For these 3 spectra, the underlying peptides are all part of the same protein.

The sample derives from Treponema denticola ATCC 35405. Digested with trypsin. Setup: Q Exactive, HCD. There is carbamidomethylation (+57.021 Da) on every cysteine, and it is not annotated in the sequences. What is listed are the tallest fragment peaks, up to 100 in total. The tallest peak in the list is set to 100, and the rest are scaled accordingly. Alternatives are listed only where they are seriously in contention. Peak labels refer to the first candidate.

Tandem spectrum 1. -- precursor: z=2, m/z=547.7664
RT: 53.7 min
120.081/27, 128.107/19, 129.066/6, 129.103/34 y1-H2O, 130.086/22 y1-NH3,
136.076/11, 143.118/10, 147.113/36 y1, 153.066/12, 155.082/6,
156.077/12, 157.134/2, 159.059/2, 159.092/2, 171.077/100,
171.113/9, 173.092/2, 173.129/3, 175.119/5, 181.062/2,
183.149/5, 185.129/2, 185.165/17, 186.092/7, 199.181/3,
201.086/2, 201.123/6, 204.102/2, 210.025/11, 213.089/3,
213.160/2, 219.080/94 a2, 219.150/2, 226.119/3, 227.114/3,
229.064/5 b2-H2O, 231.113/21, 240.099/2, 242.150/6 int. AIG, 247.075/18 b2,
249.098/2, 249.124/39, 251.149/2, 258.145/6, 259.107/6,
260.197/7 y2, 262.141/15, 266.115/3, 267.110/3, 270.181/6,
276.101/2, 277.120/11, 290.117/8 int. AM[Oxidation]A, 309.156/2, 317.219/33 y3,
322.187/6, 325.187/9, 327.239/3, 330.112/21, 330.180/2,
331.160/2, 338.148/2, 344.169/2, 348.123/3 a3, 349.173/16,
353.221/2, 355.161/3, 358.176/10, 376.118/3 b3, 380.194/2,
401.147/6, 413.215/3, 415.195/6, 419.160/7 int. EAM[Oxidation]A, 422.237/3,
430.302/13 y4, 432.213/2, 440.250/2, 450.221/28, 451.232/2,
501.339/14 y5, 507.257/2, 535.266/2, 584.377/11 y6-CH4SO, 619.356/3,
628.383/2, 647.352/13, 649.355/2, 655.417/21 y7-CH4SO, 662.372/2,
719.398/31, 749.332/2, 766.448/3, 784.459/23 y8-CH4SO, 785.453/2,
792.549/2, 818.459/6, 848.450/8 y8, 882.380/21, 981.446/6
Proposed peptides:
* DMEAM[Oxidation]AIGLK (0.99)
Looks chimeric with: EFVGIVTSDK, 2+, precursor 547.79. Ions: 262.141 -> y2, 277.120 -> b2, 349.173 -> y3, 450.221 -> y4, 662.372 -> y6, 719.398 -> y7, 818.459 -> y8

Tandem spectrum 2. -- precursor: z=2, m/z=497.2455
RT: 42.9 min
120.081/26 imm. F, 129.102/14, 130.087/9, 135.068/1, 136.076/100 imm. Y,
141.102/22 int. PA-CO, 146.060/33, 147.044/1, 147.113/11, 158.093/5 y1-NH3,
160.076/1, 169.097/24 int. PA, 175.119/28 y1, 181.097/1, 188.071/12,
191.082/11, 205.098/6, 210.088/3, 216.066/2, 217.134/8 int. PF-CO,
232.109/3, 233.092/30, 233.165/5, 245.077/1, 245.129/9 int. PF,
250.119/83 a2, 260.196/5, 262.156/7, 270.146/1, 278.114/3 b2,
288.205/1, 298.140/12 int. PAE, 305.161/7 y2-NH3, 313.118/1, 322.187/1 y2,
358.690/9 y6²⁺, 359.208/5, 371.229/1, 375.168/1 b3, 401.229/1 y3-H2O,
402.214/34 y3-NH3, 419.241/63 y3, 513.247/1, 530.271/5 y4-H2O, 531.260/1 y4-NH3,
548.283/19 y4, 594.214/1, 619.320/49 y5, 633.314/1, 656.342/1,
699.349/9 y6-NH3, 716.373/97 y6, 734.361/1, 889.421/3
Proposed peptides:
* NYPAEPFR (0.99)

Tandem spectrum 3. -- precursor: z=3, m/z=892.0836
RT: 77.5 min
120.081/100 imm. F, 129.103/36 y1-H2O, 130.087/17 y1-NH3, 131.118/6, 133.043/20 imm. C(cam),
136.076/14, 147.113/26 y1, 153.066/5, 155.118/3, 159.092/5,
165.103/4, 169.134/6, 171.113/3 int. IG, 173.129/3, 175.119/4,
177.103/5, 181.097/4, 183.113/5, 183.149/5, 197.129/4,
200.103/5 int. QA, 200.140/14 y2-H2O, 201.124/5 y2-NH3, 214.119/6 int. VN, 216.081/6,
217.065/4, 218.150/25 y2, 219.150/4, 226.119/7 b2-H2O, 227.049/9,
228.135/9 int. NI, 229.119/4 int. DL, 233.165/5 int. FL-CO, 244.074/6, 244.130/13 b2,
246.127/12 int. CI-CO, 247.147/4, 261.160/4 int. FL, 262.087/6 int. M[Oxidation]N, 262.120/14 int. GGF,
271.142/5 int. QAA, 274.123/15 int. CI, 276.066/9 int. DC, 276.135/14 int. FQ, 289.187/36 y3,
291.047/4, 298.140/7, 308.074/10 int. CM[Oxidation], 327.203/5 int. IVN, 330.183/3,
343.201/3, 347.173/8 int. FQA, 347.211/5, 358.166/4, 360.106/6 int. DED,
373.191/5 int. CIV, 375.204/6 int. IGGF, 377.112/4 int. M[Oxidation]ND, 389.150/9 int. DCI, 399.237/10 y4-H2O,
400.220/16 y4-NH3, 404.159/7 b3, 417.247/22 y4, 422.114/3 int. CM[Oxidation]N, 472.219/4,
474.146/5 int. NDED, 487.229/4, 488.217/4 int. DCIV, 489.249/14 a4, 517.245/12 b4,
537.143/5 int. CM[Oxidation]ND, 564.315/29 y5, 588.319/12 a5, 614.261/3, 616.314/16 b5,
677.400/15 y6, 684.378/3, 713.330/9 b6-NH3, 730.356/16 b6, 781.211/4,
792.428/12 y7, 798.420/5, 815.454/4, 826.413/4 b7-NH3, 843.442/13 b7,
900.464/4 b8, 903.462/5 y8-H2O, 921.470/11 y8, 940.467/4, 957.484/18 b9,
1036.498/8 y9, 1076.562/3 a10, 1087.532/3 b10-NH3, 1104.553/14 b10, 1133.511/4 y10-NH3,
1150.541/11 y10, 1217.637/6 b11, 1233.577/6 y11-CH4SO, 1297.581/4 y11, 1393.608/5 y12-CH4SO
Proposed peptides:
* KDCIVNIGGFLCM[Oxidation]NDEDLFQAAK (0.99)

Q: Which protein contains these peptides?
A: Tyrosine phenol-lyase (tpl, Q73NN4).

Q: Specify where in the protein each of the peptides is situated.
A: NYPAEPFR (5-12), KDCIVNIGGFLCMNDEDLFQAAK (260-282), DMEAMAIGLK (301-310).

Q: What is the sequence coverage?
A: The peptides include 41 of the 459 residues of the protein (9%).